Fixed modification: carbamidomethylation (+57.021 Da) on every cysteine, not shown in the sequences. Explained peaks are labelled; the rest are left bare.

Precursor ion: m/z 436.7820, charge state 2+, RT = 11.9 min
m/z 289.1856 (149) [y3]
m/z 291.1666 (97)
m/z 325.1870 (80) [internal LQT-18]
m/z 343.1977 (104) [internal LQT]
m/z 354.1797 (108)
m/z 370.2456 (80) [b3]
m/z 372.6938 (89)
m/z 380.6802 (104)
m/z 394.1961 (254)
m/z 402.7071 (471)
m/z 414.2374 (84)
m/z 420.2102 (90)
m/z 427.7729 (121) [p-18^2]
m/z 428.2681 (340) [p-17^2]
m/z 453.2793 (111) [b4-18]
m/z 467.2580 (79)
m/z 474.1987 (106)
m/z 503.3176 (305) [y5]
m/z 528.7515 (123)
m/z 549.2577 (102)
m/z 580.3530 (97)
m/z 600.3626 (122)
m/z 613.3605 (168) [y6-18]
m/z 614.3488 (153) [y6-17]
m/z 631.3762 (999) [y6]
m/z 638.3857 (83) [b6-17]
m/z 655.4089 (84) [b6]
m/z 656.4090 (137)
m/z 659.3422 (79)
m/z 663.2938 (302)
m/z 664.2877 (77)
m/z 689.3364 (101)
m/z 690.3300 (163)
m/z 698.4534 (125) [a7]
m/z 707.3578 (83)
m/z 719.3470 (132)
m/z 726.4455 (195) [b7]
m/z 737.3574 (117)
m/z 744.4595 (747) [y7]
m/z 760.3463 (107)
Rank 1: KLQTLAAK
Confidence: near certain, 99%
Modifications: none; Elemental formula: C39H73N11O11; Monoisotopic mass: 871.5491 Da; Explained intensity: 54%; Residues the ladder does not order: T4-L5

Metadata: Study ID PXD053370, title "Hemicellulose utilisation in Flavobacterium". The sample was taken from Flavobacterium sp. F52. The sample: material: whole cells; medium: minimal A medium with glucose. Digestion of the proteins employed trypsin. Spectra were acquired on Orbitrap Fusion.